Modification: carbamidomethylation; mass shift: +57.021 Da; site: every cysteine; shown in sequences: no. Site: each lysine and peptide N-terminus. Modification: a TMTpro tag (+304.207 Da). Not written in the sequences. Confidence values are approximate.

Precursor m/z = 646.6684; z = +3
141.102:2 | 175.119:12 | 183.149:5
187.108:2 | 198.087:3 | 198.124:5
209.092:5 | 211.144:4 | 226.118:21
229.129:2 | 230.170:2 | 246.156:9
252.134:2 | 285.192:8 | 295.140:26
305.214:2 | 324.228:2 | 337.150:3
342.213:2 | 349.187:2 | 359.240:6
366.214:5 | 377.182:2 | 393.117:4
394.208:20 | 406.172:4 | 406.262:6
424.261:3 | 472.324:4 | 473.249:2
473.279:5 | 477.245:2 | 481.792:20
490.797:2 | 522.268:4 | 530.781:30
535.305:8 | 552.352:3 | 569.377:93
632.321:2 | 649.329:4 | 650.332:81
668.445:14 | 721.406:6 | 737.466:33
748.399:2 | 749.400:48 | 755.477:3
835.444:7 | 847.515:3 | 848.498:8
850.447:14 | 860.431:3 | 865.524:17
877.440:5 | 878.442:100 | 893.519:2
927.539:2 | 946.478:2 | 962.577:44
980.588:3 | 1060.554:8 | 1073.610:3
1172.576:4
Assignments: 175.119 -> y1 | 183.149 -> int. PL-CO | 198.124 -> int. PQ-CO | 211.144 -> int. PL | 226.118 -> int. PQ | 229.129 -> y2-NH3 | 246.156 -> y2 | 285.192 -> y5++ | 305.214 -> tag ion | 324.228 -> int. PLL | 342.213 -> y3-NH3 | 359.240 -> y3 | 393.117 -> int. PQS(+79.97) | 406.262 -> b1 | 472.324 -> y4 | 473.249 -> y8-H2O++ | 481.792 -> y9-H3PO4++ | 522.268 -> y9-NH3++ | 530.781 -> y9++ | 535.305 -> b2 | 552.352 -> y5-NH3 | 569.377 -> y5 | 632.321 -> b3-H2O | 650.332 -> b3 | 668.445 -> y6 | 721.406 -> a4 | 737.466 -> y7-H3PO4 | 749.400 -> b4 | 835.444 -> y7 | 850.447 -> a5 | 860.431 -> b5-H2O | 865.524 -> y8-H3PO4 | 878.442 -> b5 | 946.478 -> y8-NH3 | 962.577 -> y9-H3PO4 | 1060.554 -> y9 | 1172.576 -> b8-H3PO4
Top candidate: TEDVEPQS(+79.97)VPLLAR - 0.99
PTMs: phosphorylation on S8 | Molecular formula: C75[13C]7H138N19[15N]2O30P | Theoretical neutral mass: 1936.9832 Da | Precursor mass error: +0.1 ppm | Bonds covered: 12 of 13 | Protein: Receptor-type tyrosine-protein phosphatase alpha (PTPRA, P18433) | Precursor neutral mass: 1936.983 Da

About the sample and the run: Biological source: Homo sapiens. Recorded for this sample: run type: fraction series; extract: Fe-NTA phosphopeptide enrichment; fraction: 19. Digestion enzyme: trypsin. Fragmentation was carried out by HCD, with Orbitrap Ascend as the instrument.